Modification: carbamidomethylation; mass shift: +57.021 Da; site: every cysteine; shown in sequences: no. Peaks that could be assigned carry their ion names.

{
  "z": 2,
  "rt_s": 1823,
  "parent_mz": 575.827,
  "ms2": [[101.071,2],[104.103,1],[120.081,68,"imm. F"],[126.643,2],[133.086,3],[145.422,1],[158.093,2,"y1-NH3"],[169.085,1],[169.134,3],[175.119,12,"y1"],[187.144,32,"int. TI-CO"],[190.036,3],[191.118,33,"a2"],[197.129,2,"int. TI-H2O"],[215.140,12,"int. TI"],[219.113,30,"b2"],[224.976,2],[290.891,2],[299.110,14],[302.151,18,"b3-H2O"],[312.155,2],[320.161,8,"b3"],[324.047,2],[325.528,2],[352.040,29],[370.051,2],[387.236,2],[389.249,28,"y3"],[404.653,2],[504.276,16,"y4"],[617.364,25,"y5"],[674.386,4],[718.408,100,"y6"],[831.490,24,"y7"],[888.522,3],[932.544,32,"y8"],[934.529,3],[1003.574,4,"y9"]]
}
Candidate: FATITLDTLR 0.99
PTMs: none | Elemental formula: C52H87N13O16 | Calculated mass: 1149.6394 Da | Matched intensity: 84% | Backbone bonds with an ion: 8 of 9 | Precursor neutral mass: 1149.639 Da | Stretches of unproven order: T8-L9

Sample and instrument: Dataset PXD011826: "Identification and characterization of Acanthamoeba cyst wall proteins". The specimen is from Acanthamoeba castellanii str. Neff. Sample details: strain: Neff; material: purified mature cyst walls. The proteins had been digested by trypsin.